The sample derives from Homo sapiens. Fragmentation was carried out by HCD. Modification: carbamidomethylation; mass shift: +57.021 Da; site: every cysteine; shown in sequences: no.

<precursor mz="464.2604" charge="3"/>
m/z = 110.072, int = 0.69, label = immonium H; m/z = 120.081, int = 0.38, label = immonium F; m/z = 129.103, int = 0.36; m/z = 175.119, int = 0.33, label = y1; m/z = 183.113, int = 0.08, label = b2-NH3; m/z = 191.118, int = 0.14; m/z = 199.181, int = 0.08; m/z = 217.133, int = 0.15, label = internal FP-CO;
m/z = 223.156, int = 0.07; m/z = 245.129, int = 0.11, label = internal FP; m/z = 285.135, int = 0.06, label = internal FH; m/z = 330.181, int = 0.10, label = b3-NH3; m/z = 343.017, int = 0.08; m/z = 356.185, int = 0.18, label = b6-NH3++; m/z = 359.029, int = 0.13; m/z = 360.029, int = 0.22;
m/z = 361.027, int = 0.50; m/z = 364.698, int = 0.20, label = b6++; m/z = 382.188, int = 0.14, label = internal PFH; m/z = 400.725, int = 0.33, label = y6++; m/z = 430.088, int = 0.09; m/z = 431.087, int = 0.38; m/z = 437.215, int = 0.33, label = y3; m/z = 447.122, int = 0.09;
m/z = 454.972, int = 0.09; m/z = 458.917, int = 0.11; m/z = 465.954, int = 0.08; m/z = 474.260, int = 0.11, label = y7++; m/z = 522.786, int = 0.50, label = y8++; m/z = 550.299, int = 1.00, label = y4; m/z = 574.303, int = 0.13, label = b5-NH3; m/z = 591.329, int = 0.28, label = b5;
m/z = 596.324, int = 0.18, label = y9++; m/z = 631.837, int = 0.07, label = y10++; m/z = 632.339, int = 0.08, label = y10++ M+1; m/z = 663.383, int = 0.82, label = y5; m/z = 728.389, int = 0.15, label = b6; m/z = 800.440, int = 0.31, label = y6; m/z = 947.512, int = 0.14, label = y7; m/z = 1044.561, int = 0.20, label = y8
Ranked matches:
#1 KAFPFHIIFDR - confident
Precursor error: +2.6 ppm | Backbone bonds with an ion: 9 of 10 | From protein: Guanylate cyclase soluble subunit beta-1 (GUCY1B1, Q02153) | Residues: 215-225 | Stretches of unproven order: F9-D10